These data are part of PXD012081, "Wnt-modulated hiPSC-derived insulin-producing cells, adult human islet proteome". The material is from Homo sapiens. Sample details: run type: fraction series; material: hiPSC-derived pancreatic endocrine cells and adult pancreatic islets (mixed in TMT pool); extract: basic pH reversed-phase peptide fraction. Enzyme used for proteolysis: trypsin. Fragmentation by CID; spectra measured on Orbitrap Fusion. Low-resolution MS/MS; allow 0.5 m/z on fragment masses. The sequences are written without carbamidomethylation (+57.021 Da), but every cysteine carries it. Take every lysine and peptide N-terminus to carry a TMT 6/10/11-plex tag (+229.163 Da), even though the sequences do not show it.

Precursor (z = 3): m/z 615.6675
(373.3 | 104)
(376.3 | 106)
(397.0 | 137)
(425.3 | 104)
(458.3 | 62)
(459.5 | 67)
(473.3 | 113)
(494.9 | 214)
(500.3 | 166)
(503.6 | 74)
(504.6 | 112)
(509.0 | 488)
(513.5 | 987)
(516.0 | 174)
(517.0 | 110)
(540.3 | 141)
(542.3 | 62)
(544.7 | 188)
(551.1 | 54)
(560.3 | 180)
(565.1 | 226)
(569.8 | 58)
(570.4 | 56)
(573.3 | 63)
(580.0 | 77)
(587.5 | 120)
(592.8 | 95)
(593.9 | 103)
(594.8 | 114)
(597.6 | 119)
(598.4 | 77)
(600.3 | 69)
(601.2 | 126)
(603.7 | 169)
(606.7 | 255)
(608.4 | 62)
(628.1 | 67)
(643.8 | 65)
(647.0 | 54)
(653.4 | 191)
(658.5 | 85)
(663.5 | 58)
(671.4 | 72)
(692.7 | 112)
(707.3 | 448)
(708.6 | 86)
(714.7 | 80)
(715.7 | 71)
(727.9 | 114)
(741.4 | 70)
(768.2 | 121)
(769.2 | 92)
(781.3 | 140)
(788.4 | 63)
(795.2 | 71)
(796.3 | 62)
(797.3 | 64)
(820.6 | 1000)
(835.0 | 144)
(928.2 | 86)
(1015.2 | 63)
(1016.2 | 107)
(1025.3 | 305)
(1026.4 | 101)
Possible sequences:
1. ENSFLPFQIDHIR (99%)
Modified residues: only the fixed ones | Calculated monoisotopic mass: 1843.9784 Da | Precursor error: +1.2 ppm | Cleavages seen: 9 of 12 | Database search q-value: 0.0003 | Taxon: Homo sapiens | Precursor neutral mass: 1843.981 Da | Order not fixed by the main ion series: E1-N2, H11-R13
Explained peaks:
425.3 → y3
459.5 → b6²⁺
473.3 → b2
513.5 → y8²⁺
540.3 → y4
542.3 → b3-H2O
560.3 → b3
569.8 → y9²⁺
653.4 → y5
707.3 → b4
781.3 → y6